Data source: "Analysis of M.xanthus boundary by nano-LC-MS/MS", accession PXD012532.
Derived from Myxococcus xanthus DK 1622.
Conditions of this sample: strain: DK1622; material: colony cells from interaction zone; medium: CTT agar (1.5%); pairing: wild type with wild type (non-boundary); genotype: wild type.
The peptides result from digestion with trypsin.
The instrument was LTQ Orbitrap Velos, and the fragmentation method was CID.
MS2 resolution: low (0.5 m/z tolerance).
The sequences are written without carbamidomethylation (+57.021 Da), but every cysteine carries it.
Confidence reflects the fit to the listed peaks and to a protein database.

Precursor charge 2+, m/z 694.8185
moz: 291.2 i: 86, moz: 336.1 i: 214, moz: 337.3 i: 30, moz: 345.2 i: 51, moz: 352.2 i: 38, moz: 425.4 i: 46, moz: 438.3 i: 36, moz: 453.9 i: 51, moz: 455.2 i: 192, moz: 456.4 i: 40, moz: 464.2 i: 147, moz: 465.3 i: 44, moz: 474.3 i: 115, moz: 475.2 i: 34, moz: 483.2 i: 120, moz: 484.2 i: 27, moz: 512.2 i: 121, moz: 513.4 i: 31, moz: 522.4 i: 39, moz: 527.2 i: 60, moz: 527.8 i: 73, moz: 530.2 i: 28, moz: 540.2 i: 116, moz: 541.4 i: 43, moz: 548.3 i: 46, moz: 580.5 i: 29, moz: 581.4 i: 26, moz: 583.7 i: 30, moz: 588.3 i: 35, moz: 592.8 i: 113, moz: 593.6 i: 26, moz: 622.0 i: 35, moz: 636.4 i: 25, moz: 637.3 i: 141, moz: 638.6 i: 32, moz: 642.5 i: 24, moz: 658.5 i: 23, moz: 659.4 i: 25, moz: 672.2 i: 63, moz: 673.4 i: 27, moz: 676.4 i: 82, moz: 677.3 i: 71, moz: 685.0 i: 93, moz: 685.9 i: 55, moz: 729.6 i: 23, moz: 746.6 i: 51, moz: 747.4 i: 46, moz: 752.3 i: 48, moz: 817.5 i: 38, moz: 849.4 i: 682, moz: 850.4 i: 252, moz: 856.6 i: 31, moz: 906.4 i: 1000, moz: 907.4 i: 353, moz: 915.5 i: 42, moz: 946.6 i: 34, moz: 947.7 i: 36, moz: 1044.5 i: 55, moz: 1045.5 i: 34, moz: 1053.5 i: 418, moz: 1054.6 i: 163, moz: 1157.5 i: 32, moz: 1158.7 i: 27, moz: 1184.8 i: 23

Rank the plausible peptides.
1) FGMFGPDYELGR	0.99

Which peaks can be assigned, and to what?
336.1 b3+
345.2 y3+
425.4 y7++
455.2 a4+
474.3 y4+
475.2 y4+ 13C
483.2 b4+
484.2 b4+ 13C
512.2 a5+
522.4 b5-H2O+
540.2 b5+
541.4 b5+ 13C
592.8 y10++
637.3 y5+
849.4 y7+
850.4 y7+ 13C
906.4 y8+
907.4 y8+ 13C
915.5 b8+
1044.5 b9+
1045.5 b9+ 13C
1053.5 y9+
1054.6 y9+ 13C
1157.5 b10+